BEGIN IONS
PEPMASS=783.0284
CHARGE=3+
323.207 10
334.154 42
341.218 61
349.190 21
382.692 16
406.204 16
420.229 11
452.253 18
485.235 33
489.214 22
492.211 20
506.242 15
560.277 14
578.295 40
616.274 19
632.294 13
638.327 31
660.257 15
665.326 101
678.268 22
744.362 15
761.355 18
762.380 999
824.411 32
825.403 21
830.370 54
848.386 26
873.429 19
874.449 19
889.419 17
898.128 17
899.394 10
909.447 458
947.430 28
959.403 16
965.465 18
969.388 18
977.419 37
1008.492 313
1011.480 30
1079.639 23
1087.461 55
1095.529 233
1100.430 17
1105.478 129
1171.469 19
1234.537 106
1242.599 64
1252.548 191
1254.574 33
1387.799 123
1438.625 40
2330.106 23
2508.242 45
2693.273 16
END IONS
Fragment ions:
334.154,int FW
349.190,y3
420.229,y4
485.235,int PSSAAA
492.211,b5
578.295,y6
660.257,b7-18
665.326,y7
678.268,b7
744.362,y8-18
762.380,y8
830.370,b9-18
848.386,b9
909.447,y9
959.403,b10-18
977.419,b10
1087.461,b11-18
1095.529,y10
1105.478,b11
1234.537,b12-18
1242.599,y11
1252.548,b12
1438.625,b13
Best candidate: TEGGFGEGLEQFWFPSSAAAMK
Estimated confidence: very high, 99%
Formula: C107H151N25O33S
Explained intensity: 71%
Bonds covered: 12 of 21
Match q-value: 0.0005
Observed mass: 2346.063 Da
Order not shown by the fragments: T1-F5, G6-E7, G8-L9, S17-A18, A20-K22

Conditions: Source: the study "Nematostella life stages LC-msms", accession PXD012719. Origin (species): Nematostella vectensis. The digestion used trypsin. Data acquired on Q Exactive. The software merged each recognised isotope cluster into one peak at charge 1.